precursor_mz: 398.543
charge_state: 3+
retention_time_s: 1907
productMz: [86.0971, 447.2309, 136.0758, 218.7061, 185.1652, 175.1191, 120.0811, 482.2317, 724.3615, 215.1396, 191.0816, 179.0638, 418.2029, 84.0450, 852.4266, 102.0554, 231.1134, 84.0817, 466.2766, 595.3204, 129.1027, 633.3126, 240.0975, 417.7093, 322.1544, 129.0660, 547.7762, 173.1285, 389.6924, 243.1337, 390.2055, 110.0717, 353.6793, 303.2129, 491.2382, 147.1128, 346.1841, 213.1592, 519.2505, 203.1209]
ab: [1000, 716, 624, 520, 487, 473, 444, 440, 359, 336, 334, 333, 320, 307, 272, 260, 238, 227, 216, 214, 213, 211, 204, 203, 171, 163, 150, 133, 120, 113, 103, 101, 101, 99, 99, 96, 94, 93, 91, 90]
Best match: VLEQEEYKR [secure, 99%]
Mods: none
Explained intensity: 59%
Backbone bonds with an ion: 8 of 8
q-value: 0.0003
Measured neutral mass: 1192.607 Da
Annotated peaks: 86.0971 immonium L/I, 136.0758 immonium Y, 185.1652 a(2), 175.1191 y(1), 482.2317 y(7)-H2O 2+, 724.3615 y(5), 215.1396 int. LE-CO, 418.2029 y(6)-NH3 2+, 84.0450 immonium E-H2O, 852.4266 y(6), 102.0554 immonium E, 84.0817 immonium K-NH3, 466.2766 y(3), 595.3204 y(4), 417.7093 y(6)-H2O 2+, 547.7762 y(8) 2+, 243.1337 int. LE, 353.6793 y(5)-H2O 2+, 303.2129 y(2), 491.2382 y(7) 2+, 213.1592 b(2)

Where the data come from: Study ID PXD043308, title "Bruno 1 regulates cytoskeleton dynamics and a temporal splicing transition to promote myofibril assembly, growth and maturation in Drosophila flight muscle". This sample is of Drosophila melanogaster origin. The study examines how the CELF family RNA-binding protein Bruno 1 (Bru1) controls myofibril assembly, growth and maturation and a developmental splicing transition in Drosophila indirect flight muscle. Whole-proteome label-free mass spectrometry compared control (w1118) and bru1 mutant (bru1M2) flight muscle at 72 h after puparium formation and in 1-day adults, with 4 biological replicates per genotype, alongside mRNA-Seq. Sample details: material: flight muscle. The protease here was trypsin. Which instrument and fragmentation? Q Exactive HF and HCD.